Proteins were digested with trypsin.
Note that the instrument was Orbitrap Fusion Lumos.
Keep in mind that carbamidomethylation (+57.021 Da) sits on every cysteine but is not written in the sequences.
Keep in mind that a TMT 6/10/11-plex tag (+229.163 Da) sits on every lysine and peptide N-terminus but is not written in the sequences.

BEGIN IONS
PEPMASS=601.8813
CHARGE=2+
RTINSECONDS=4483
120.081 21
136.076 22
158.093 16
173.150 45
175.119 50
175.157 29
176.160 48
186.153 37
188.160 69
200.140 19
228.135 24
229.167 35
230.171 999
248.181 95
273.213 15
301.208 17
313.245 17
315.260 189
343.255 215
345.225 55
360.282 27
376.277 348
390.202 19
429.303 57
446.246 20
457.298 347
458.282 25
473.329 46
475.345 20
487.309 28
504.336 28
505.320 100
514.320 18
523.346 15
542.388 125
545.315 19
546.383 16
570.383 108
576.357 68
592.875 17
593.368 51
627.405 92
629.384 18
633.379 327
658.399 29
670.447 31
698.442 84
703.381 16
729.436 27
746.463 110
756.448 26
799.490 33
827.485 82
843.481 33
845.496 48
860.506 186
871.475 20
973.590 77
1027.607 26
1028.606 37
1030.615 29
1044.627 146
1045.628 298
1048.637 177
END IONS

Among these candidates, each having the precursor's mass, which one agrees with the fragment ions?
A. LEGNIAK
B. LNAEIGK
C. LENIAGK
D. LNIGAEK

Answer: D (LNIGAEK).

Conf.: high
Matched peaks: [(200.140, "internal-NI-CO"), (228.135, "internal-NI"), (230.171, "whole tag"), (315.260, "a1"), (343.255, "b1"), (376.277, "y1"), (429.303, "a2"), (457.298, "b2"), (487.309, "y2-H2O"), (505.320, "y2"), (542.388, "a3"), (570.383, "b3"), (576.357, "y3"), (592.875, "prec-H2O^2"), (593.368, "prec-NH3^2"), (627.405, "b4"), (633.379, "y4"), (670.447, "a5"), (698.442, "b5"), (729.436, "y5-NH3"), (746.463, "y5"), (799.490, "a6"), (827.485, "b6"), (843.481, "y6-NH3"), (860.506, "y6")]